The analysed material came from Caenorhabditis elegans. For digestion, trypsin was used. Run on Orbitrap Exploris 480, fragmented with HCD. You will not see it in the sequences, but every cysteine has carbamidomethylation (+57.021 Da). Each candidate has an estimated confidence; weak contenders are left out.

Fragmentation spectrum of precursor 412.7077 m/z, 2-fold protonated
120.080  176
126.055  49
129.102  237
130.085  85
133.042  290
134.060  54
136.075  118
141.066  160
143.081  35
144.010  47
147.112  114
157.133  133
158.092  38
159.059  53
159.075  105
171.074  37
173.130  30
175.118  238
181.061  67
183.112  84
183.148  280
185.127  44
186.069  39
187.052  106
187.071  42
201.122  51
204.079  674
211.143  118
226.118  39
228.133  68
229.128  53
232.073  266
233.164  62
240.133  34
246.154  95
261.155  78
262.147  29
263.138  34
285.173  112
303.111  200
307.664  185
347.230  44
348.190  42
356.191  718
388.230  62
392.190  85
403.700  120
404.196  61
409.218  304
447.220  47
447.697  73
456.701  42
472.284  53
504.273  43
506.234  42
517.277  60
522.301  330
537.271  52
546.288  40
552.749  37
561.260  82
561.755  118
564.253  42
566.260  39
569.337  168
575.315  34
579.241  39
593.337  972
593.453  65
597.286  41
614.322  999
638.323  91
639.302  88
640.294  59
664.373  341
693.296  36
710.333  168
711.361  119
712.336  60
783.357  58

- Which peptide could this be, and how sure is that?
  CAALYAR
Conf.: 99%

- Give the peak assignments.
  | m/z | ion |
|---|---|
| 175.12 | y1 |
| 246.15 | y2 |
| 409.22 | y3 |
| 522.30 | y4 |
| 593.34 | y5 |
| 664.37 | y6 |
| 232.07 | b2 |
| 303.11 | b3 |
| 158.09 | y1-NH3 |
| 229.13 | y2-NH3 |
| 392.19 | y3-NH3 |
| 133.04 | a1 |
| 204.08 | a2 |
| 403.70 | prec-H2O^2 |
| 404.20 | prec-NH3^2 |
| 143.08 | internal-AA |
| 157.13 | internal-AL-CO |
| 185.13 | internal-AL |
| 348.19 | internal-ALY |
| 136.08 | imm(Y) |